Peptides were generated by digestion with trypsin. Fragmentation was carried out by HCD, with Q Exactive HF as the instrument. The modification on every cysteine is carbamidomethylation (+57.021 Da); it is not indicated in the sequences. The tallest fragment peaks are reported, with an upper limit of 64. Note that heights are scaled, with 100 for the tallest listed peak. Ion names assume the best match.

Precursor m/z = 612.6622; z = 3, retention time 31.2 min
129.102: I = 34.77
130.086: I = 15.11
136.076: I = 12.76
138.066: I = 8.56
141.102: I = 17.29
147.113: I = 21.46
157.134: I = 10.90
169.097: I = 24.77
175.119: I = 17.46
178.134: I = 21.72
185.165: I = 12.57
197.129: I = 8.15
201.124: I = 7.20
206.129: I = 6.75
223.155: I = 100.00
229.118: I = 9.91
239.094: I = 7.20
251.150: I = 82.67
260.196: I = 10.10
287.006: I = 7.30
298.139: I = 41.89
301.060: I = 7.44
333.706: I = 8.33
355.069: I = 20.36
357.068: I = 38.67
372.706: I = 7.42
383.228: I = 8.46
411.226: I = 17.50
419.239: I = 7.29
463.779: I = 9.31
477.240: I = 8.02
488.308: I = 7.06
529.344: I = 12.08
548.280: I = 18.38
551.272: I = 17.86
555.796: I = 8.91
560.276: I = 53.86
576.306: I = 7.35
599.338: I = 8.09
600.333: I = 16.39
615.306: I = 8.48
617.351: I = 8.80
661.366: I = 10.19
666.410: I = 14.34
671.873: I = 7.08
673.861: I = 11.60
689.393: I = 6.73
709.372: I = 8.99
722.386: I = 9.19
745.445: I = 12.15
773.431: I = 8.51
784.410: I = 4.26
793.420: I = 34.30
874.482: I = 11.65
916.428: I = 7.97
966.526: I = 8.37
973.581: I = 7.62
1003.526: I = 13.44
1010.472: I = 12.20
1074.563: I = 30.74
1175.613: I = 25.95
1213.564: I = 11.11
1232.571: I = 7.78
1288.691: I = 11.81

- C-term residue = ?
  Residue: lysine (K).

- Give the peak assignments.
  m/z 223.155: a2
m/z 251.150: b2
m/z 298.139: int(PAE)
m/z 129.102: y1-H2O
m/z 793.420: y14^2
m/z 1074.563: y9
m/z 1175.613: y10
m/z 169.097: int(PA)
m/z 147.113: y1
m/z 548.280: b5
m/z 411.226: int(LPAE)
m/z 141.102: int(PA-CO)
m/z 130.086: y1-NH3
m/z 1003.526: y8
m/z 745.445: y6
m/z 1288.691: y11
m/z 874.482: y7
m/z 661.366: b6
m/z 260.196: y2
m/z 229.118: int(DL)
m/z 709.372: y12^2
m/z 617.351: y5
m/z 599.338: y5-H2O
m/z 372.706: b7-H2O^2
m/z 419.239: b4
m/z 201.124: int(DL-CO)
m/z 488.308: y4
m/z 784.410: y14-H2O^2

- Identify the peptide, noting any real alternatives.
  HLPAELTAEEKEDLLK (99%)

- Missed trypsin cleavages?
  1, C-terminal to K11.

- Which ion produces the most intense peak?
  For m/z 223.155, the assignment is a2: the first 2 residues (HL), charge 1+, minus CO.